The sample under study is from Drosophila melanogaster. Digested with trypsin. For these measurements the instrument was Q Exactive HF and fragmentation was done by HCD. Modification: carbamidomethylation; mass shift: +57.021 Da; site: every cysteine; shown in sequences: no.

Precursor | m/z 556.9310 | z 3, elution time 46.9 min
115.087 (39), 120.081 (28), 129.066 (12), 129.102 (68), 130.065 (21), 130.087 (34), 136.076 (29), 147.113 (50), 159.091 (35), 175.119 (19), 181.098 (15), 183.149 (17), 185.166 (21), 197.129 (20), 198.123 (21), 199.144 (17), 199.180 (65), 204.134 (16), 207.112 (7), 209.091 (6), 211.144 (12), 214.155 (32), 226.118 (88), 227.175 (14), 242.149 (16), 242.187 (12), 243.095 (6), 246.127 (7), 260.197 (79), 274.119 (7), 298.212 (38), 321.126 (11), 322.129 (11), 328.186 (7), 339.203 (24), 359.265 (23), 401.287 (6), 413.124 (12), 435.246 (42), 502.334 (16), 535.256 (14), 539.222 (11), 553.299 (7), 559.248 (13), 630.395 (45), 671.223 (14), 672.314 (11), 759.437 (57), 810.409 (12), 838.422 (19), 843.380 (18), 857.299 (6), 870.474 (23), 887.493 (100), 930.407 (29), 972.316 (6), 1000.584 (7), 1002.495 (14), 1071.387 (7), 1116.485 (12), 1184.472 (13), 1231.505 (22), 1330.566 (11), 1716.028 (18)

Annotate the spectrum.
ion	m/z
y1	147.113
y2	260.197
y4	535.256
y5	672.314
y7	843.380
y8	930.407
y9	1116.485
y10	1231.505
y11	1330.566
b2	226.118
b3	339.203
b5	553.299
y1-H2O	129.102
y1-NH3	130.087
y2-H2O	242.187
b2-NH3	209.091
b10-NH3++	559.248
a2	198.123
int. IVD	328.186
int. HCD	413.124
immonium W	159.091

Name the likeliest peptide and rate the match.
PQIVDWSGNHCDLK (99%)